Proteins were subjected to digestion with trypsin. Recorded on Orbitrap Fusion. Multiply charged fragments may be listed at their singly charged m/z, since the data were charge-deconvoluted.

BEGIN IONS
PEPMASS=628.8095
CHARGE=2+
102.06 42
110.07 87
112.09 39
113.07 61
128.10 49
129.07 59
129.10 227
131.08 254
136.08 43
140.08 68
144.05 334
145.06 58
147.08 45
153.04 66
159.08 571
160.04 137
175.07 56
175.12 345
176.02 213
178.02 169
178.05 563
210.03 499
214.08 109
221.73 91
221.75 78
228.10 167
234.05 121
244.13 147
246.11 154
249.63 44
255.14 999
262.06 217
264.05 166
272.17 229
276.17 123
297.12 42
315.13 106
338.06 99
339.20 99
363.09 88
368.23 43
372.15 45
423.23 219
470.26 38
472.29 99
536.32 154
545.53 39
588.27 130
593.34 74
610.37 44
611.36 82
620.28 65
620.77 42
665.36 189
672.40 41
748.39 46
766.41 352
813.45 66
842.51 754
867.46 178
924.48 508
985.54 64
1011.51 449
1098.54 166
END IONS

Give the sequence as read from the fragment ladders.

The 2+ precursor ion, m/z 628.8095, has neutral mass 1255.604 Da.

y ladder, starting at 19.018 for water plus a proton, read from the C-terminus:
y1 175.12: +156.10 = R
y2 276.17: +101.05 = T
y3 423.23: +147.06 = F
y4 536.32: +113.09 = L/I
y5 665.36: +129.04 = E
y6 766.41: +101.05 = T
y7 867.46: +101.05 = T
y8 924.48: +57.02 = G
y9 1011.51: +87.03 = S
y10 1098.54: +87.03 = S
Step from the last y ion to MH+: 158.07 = maybe A + S, or G + T; order not shown

Start at 1.007 (a proton) and follow the b series from the N-terminus:
b2 159.08: +158.07 = maybe A + S, or G + T; order not shown
b3 246.11: +87.03 = S

Sequence with mass gaps: [158.07]SSGTTELFTR. Each L may be isoleucine.

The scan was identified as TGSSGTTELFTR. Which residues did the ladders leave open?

TG accounts for the 158.07 gap (calc. 158.069).
Whole peptide: calculated 1255.604 Da, measured 1255.604.

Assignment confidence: 99%
Peak assignments: y1 (175.12), y2 (276.17), y3 (423.23), y4 (536.32), y5 (665.36), y6 (766.41), y7 (867.46), y8 (924.48), y9 (1011.51), y10 (1098.54), b2 (159.08), b3 (246.11), y6-H2O (748.39), b3-H2O (228.10), b4-H2O (315.13), b5-H2O (372.15), a2 (131.08), Imm-E (102.06), Imm-R-NH3 (112.09)